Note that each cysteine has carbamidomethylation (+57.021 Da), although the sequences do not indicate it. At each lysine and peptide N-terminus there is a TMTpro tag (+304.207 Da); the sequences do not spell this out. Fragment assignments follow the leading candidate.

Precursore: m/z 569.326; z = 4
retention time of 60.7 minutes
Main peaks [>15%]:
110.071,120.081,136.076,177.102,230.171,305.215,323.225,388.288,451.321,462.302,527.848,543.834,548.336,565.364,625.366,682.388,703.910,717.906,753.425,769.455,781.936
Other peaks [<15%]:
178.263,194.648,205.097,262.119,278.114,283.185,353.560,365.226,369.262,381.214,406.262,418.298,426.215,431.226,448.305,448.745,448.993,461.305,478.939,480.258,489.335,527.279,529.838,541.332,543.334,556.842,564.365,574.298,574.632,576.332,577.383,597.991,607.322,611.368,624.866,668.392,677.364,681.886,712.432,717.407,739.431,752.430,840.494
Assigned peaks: 451.321 (y1 +K) | 565.364 (y2 +N) | 283.185 (y2(2+)) | 712.432 (y3 +F) | 769.455 (y4 +G) | 840.494 (y5 +A) | 369.262 (b1(2+) +K) | 462.302 (b2(2+) +W) | 543.834 (b3(2+) +Y) | 625.366 (b4(2+) +Y) | 682.388 (b5(2+) +N) | 717.906 (b6(2+) +A) | 753.425 (b7(2+) +A) | 781.936 (b8(2+) +G) | 548.336 (y2-NH3) | 752.430 (y4-NH3) | 177.102 (int(GF-CO)) | 205.097 (int(GF)) | 262.119 (int(FN)) | 278.114 (int(YN)) | 120.081 (imm(F)) | 136.076 (imm(Y)) | 305.215 (tag ion)
Peptide call: KWYYNAAGFNK
Confidence: firm, 99%
Modified residues: only the fixed ones
Elemental formula: C90[13C]21H163N19[15N]6O25
Intensity explained: 67%
Cleavages seen: 10 of 10
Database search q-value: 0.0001
Source protein: Cytochrome b-c1 complex subunit 7 (Uqcrb, Q9D855)
Position in protein: 19-29
Neutral mass: 2273.275 Da
Order not shown by the fragments: none

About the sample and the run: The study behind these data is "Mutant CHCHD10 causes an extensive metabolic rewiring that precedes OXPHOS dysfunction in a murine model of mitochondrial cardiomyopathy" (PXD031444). Sample source (organism): Mus musculus. Experimental condition: material: heart. Digestion: trypsin. Acquisition: HCD on Orbitrap Fusion Lumos.